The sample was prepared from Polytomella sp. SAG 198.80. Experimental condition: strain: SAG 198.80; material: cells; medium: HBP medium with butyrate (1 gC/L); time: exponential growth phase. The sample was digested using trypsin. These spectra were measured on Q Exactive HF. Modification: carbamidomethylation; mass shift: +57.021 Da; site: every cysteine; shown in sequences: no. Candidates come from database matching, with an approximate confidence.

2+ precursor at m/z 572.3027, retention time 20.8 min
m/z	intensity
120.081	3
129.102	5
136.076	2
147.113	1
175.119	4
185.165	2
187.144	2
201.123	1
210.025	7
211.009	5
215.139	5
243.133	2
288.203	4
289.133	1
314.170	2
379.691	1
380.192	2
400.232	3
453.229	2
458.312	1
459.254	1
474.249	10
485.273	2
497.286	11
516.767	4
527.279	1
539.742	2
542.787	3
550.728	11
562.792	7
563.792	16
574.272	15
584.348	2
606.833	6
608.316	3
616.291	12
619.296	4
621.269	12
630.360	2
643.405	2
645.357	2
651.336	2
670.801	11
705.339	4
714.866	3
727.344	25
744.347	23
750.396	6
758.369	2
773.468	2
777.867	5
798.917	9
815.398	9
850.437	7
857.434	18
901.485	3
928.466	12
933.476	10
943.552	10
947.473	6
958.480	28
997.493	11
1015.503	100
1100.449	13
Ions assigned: {"175.12": "y(1)", "453.23": "y(3)", "616.29": "y(4)", "744.35": "y(5)", "857.43": "y(6)", "958.48": "y(7)", "1015.50": "y(8)", "289.13": "y(2)-17", "997.49": "y(8)-18", "563.79": "precursor-17^2", "187.14": "internal TL-28", "215.14": "internal TL", "120.08": "imm F", "136.08": "imm Y"}
Peptide: KGTLQYFMR
Reliability: high
Precursor error: +0.2 ppm
Explained intensity: 45%
Bonds covered: 7 of 8
Precursor neutral mass: 1142.591 Da
Residues whose order the peaks leave open: F7-M8